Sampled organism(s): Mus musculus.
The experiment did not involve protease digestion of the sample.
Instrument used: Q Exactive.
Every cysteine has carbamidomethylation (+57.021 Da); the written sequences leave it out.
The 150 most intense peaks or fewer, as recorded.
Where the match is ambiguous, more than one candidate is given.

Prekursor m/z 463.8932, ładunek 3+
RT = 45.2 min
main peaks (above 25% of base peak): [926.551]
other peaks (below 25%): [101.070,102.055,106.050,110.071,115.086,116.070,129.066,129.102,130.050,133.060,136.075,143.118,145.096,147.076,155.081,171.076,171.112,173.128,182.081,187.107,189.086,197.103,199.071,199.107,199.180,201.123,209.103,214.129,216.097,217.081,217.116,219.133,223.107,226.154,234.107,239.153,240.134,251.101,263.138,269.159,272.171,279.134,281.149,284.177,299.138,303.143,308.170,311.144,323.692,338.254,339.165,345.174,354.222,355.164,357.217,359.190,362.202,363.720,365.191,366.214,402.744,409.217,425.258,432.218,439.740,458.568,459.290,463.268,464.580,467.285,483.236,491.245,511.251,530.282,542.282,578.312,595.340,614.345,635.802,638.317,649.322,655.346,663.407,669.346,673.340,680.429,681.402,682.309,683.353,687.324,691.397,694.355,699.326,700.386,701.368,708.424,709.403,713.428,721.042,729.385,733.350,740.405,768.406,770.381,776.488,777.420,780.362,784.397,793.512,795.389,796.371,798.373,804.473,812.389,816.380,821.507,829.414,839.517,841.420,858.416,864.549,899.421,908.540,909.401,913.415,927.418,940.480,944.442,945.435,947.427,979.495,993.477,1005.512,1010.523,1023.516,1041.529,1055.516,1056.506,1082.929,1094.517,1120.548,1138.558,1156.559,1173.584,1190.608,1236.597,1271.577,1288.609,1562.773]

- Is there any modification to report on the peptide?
  No modification to report.

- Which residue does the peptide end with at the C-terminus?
  Asparagine (N).

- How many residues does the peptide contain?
  Residue count: 11.

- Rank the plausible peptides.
  TDYYRSLEKTN, probability 0.99

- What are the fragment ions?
  Imm-E = 102.055; y1 = 133.060; Imm-Y = 136.075; a2 = 189.086; b2-H2O = 199.071; y2-H2O = 216.097; b2 = 217.081; y2 = 234.107; y3-NH3 = 345.174; y3 = 362.202; y4 = 491.245; y10-H2O²⁺ = 635.802; b7 = 899.421; y8 = 1010.523; b9-H2O = 1138.558; b9 = 1156.559; y9 = 1173.584; y10-NH3 = 1271.577; y10 = 1288.609

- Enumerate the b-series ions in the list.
  b2, b7 and b9.

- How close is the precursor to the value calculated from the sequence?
  The computed m/z is 463.8930; the error is therefore +0.4 ppm.

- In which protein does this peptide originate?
  Bifunctional 3'-phosphoadenosine 5'-phosphosulfate synthase 2 (Papss2, O88428), residues 611 to 621; it is shared, with other genes numbering 1.